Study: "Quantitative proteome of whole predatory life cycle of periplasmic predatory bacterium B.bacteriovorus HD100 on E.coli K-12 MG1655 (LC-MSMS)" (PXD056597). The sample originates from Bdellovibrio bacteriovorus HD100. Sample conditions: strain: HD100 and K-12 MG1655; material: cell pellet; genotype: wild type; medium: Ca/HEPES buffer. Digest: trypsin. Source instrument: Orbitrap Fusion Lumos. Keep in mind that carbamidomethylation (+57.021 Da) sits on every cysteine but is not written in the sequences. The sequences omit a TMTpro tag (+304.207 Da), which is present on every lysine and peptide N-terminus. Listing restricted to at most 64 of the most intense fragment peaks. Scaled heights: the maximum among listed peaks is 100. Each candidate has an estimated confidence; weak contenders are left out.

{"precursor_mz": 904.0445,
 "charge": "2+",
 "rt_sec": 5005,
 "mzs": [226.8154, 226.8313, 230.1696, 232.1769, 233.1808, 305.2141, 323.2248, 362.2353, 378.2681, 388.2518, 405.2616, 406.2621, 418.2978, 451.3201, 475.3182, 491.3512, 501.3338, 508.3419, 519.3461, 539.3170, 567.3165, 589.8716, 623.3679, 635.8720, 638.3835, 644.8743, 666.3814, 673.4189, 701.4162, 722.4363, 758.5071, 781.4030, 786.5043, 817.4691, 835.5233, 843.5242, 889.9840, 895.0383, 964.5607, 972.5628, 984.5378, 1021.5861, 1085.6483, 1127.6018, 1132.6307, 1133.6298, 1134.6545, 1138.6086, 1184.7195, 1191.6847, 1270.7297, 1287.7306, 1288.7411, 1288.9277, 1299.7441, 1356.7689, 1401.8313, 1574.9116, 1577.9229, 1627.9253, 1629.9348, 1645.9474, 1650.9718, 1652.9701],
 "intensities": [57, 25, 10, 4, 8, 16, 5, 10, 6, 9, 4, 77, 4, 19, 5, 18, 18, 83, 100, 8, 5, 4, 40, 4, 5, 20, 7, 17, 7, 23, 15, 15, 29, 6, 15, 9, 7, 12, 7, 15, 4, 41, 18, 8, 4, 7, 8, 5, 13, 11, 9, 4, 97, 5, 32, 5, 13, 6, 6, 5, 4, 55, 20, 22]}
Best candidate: TLPGIGELVDGK - near certain, 99%
Formula: C69[13C]14H141N15[15N]4O24 | Calculated monoisotopic mass: 1806.0748 Da | Intensity explained: 69% | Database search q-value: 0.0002 | Neutral mass: 1806.074 Da | Residues the ladder does not order: none
Labelled peaks: 519.35 -> b2, 1288.74 -> y10, 508.34 -> y2, 406.26 -> b1, 1021.59 -> y7, 623.37 -> y3, 1299.74 -> b10, 786.50 -> b5, 722.44 -> y4, 644.87 -> y10++, 451.32 -> y1, 1085.65 -> b8, 501.33 -> b2-H2O, 491.35 -> a2, 673.42 -> b4, 305.21 -> cleaved tag, 972.56 -> b7, 835.52 -> y5, 758.51 -> a5, 1401.83 -> y11, 1184.72 -> b9, 895.04 -> precursor-H2O++, 1191.68 -> y9, 1270.73 -> y10-H2O, 843.52 -> b6, 964.56 -> y6, 701.42 -> y11++, 378.27 -> a1, 1356.77 -> b11, 567.32 -> internal PGIGEL, 635.87 -> y10-H2O++